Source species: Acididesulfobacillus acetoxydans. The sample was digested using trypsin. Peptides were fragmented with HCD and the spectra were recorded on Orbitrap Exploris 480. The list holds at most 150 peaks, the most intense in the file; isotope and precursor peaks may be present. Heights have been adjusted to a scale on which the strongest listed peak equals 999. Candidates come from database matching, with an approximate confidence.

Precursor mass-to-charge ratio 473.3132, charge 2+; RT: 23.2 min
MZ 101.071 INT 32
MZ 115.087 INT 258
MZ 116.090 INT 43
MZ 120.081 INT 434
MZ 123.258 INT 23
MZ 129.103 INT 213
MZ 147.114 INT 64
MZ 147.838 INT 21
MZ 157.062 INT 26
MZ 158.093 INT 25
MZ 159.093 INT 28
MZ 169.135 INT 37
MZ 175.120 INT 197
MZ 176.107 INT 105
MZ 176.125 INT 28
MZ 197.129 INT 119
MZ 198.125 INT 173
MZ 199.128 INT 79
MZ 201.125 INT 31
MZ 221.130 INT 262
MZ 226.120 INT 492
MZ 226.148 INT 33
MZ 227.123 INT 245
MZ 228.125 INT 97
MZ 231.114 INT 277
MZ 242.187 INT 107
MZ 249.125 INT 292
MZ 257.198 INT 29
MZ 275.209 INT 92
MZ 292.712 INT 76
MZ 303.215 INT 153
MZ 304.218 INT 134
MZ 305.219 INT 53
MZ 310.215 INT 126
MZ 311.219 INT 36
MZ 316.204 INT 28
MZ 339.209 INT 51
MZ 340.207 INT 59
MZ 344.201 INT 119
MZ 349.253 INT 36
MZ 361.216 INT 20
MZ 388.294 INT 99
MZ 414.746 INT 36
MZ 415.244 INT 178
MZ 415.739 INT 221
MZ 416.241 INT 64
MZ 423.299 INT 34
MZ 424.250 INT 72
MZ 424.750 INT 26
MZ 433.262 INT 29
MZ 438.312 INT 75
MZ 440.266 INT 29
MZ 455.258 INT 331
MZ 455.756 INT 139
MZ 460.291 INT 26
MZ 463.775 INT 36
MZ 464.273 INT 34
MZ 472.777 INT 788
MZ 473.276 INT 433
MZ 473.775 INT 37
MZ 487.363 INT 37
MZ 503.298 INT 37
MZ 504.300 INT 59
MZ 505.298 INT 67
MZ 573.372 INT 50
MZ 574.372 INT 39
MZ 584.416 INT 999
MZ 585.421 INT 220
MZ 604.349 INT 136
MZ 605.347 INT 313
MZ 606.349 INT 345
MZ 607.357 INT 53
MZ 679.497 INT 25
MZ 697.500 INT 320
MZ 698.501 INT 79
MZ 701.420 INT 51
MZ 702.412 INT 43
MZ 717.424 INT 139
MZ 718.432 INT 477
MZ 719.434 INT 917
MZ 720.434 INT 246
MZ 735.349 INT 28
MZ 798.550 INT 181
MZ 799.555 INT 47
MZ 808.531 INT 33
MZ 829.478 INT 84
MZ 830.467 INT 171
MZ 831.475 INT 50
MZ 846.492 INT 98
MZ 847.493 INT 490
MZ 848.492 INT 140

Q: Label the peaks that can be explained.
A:
  120.081 imm F
  129.103 y1-H2O+
  147.114 y1+
  221.130 a2+
  231.114 b2-H2O+
  249.125 b2+
  257.198 y2-H2O+
  275.209 y2+
  292.712 y5++
  310.215 internal IPV
  311.219 internal IPV isotope
  344.201 b3-H2O+
  349.253 y6++
  388.294 y3+
  423.299 internal IPVL
  438.312 internal PVLK
  487.363 y4+
  584.416 y5+
  585.421 y5+ isotope
  697.500 y6+
  698.501 y6+ isotope
  798.550 y7+
  799.555 y7+ isotope

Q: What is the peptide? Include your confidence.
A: FTIPVLKK, very high

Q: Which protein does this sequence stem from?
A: Cytochrome-c3 hydrogenase, gamma subunit (DEACI_4123, A0A8S0X7G8), residues 232 to 239.

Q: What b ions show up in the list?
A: b2.